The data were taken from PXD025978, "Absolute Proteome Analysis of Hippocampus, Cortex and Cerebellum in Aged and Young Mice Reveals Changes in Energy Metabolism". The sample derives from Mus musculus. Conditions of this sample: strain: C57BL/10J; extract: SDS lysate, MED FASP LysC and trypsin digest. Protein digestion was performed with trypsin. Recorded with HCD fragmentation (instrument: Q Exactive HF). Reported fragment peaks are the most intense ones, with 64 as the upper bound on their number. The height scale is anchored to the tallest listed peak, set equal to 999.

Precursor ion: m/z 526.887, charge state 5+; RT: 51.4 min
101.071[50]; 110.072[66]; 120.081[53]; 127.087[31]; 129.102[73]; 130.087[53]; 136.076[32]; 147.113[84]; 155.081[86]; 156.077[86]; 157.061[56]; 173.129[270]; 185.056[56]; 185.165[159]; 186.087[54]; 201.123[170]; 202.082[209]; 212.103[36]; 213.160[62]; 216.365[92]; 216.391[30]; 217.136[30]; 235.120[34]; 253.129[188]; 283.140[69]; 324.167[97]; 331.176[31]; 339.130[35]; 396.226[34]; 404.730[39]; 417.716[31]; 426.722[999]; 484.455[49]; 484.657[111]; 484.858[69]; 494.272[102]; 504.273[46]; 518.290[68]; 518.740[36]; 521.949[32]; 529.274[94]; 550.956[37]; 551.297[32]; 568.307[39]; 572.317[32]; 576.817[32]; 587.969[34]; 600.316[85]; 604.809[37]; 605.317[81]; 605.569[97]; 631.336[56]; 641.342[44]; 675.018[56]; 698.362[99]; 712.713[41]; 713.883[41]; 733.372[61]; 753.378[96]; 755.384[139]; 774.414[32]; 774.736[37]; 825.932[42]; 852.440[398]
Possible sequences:
1. VLPGQIMLQSHASQRPSKPEVAEK - high
Modifications: none; Chemical formula: C114H192N34O35S; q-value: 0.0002
Peaks accounted for: y1 +K 147.113 | y13^2 713.883 | y14^3 +H 521.949 | y15^2 +S 825.932 | y15^3 550.956 | y17^3 +LQ 631.336 | y18^3 +M 675.018 | y19^3 +I 712.713 | y21^3 +GQ 774.414 | y22^5 +P 484.455 | b2 +VL 213.160 | y1-18 129.102 | y1-17 130.087 | a2 185.165 | Q immonium 101.071 | H immonium 110.072 | y22^5 iso1 484.657 | y22^5 iso2 484.858